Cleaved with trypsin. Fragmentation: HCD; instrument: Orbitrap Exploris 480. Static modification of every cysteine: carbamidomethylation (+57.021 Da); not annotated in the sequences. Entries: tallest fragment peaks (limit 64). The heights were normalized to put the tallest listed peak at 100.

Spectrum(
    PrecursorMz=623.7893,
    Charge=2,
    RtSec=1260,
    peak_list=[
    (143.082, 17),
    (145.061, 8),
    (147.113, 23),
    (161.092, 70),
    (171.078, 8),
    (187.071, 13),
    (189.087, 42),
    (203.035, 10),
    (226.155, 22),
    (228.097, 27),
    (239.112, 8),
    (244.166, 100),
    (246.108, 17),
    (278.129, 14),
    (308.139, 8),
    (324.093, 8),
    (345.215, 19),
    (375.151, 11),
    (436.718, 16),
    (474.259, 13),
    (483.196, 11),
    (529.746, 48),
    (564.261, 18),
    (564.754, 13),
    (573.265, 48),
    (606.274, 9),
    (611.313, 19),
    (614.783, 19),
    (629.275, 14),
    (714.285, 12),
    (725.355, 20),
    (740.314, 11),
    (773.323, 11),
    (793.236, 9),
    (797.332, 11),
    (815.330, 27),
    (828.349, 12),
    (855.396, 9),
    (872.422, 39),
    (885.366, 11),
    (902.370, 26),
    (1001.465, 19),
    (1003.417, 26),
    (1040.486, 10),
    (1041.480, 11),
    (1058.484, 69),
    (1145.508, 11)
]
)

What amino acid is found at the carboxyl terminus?
Residue: lysine (K).

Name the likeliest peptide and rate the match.
TSGEFNHETPK [0.99]

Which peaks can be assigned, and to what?
- 145.061: int SG
- 147.113: y1
- 161.092: a2
- 171.078: b2-H2O
- 187.071: int GE
- 189.087: b2
- 226.155: y2-H2O
- 228.097: b3-H2O
- 244.166: y2
- 246.108: b3
- 345.215: y3
- 375.151: b4
- 436.718: y7^2
- 474.259: y4
- 529.746: y9^2
- 564.261: y10-H2O^2
- 564.754: y10-NH3^2
- 573.265: y10^2
- 611.313: y5
- 614.783: parent-H2O^2
- 725.355: y6
- 773.323: b7
- 855.396: y7-NH3
- 872.422: y7
- 902.370: b8
- 1001.465: y8
- 1003.417: b9
- 1040.486: y9-H2O
- 1041.480: y9-NH3
- 1058.484: y9
- 1145.508: y10